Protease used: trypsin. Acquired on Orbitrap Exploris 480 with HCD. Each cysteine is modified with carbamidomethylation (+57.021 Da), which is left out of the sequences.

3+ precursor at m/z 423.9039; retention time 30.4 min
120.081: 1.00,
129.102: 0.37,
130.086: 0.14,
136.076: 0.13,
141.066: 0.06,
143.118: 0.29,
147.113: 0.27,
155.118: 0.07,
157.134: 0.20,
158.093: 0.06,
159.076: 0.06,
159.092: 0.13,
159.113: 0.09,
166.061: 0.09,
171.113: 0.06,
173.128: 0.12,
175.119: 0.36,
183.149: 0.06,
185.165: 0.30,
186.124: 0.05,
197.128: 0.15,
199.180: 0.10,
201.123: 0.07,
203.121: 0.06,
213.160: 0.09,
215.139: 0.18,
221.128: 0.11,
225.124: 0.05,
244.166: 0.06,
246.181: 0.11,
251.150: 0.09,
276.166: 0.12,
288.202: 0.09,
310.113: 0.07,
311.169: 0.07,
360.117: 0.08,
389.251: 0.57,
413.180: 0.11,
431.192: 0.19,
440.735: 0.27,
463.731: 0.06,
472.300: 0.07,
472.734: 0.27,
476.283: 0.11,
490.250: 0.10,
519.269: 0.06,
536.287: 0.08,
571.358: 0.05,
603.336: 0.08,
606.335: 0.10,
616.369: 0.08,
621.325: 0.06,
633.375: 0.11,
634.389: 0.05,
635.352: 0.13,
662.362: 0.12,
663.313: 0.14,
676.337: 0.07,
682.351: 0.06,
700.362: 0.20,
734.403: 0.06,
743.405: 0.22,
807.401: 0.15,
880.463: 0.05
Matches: no confident match